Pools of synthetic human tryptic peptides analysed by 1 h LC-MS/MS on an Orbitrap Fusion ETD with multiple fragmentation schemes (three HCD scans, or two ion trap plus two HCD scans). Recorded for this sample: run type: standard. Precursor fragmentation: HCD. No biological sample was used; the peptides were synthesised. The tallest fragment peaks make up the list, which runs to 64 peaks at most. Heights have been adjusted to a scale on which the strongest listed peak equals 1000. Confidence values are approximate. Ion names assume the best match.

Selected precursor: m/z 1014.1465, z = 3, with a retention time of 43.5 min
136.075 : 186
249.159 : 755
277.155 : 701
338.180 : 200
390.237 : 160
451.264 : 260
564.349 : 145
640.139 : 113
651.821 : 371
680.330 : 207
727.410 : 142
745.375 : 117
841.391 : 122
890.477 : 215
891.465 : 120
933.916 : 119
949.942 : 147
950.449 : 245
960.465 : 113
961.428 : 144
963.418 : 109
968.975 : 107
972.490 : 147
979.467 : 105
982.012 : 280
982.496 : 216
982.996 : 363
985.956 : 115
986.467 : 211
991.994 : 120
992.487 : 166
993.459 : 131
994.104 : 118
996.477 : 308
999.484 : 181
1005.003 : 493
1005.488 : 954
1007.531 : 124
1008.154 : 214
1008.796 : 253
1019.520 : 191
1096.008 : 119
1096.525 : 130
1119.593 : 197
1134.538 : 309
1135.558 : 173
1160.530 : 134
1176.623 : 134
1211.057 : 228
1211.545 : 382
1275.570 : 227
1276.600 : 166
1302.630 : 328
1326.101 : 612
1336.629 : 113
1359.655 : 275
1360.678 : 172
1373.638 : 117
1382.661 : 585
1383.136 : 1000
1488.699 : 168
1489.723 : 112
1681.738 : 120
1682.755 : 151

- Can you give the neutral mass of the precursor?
  The neutral mass is 3039.418 Da, from (m/z − 1.00728) × 3.

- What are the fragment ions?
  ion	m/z
y_2	338.18
y_3	451.26
y_4	564.35
y_5	727.41
y_6	890.48
y_7	1019.52
y_8	1134.54
y_10	1302.63
y_10++	651.82
y_11	1359.66
y_11++	680.33
y_12	1488.70
y_16++	961.43
y_18++	1096.01
y_19++	1160.53
y_20++	1211.06
y_21++	1275.57
y_22++	1326.10
y_23++	1382.66
b_2	277.16
b_3	390.24
b_9	1119.59
b_10	1176.62
b_14++	841.39
y_23-H2O++	1373.64
a_2	249.16
parent-H2O+++	1008.15
immonium Y	136.08

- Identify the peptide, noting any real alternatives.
  YIITETERLGC[+57.0215]SEEGPADEYYIIYR
Confidence: 99%
Other candidates: n/a